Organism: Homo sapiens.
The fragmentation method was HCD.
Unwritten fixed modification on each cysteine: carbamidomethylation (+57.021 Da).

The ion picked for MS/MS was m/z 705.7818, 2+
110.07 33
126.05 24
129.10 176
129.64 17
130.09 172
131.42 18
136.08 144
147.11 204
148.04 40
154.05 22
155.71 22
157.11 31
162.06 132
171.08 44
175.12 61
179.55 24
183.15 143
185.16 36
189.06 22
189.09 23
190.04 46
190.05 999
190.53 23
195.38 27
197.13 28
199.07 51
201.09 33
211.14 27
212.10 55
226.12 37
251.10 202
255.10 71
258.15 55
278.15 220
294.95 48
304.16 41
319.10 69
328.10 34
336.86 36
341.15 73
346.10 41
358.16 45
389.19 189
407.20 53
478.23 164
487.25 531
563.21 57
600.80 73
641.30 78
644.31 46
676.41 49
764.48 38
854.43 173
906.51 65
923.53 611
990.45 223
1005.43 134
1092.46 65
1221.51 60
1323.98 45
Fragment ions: y1+ at 147.11, y2+ at 278.15, y3+ at 407.20, y4+ at 478.23, y5+ at 641.30, y8+ at 1005.43, y9+ at 1092.46, y10+ at 1221.51, b1+ at 190.05, b2+ at 319.10, y1-H2O+ at 129.10, y1-NH3+ at 130.09, y3-H2O+ at 389.19, b2-CH4SO+ at 255.10, a1+ at 162.06, int. AE at 201.09, Imm-Y at 136.08
Top candidate: [Acetyl]-M[Oxidation]ESSNYYAEMK
Confidence in the match: confident, 99%
Modifications: acetylation on the N-terminus and oxidation on M1; Molecular formula: C59H87N13O23S2; Precursor error: +0.8 ppm; Explained intensity: 47%; Bonds covered: 8 of 10; Species: Homo sapiens